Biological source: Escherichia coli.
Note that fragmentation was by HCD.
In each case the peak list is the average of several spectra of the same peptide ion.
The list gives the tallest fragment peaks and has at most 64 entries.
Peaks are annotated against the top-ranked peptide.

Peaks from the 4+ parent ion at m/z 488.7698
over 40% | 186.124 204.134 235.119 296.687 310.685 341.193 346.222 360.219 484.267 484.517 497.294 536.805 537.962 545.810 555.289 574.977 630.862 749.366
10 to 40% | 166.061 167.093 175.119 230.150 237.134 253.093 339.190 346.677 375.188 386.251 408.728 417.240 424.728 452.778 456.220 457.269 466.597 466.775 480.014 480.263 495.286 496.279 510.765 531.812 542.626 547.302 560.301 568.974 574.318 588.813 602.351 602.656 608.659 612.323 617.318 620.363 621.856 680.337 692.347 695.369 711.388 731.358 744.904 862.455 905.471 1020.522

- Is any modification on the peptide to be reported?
  No, none to report.

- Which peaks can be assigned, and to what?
  * 204.13 = y(2)
* 341.19 = y(3)
* 456.22 = y(4)
* 555.29 = y(5)
* 692.35 = y(6)
* 346.68 = y(6)^2
* 749.37 = y(7)
* 375.19 = y(7)^2
* 862.46 = y(8)
* 1020.52 = y(10)
* 510.77 = y(10)^2
* 560.30 = y(11)^2
* 617.32 = y(12)^2
* 386.25 = b(3)
* 620.36 = b(5)
* 310.69 = b(5)^2
* 360.22 = b(6)^2
* 417.24 = b(7)^2
* 466.78 = b(8)^2
* 495.29 = b(9)^2
* 545.81 = b(10)^2
* 602.35 = b(11)^2
* 630.86 = b(12)^2
* 466.60 = b(13)^3
* 537.96 = b(15)^3
* 602.66 = b(17)^3
* 186.12 = y(2)-H2O
* 731.36 = y(7)-H2O
* 408.73 = b(7)-NH3^2
* 536.81 = b(10)-H2O^2
* 621.86 = b(12)-H2O^2
* 484.27 = parent-H2O^4
* 484.52 = parent-NH3^4
* 230.15 = internal-TK
* 235.12 = internal-PH
* 237.13 = internal-HV
* 253.09 = internal-DH
* 547.30 = internal-PHVNV

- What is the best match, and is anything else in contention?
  {"RTKPHVNVGTIGHVDHGK": "99%"}

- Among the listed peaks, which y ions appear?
  y2, y3, y4, y5, y6, y7, y8, y10, y11 and y12.

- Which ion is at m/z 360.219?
  That's b(6)^2 at m/z 360.219, in other words the first 6 residues (RTKPHV), charge 2+.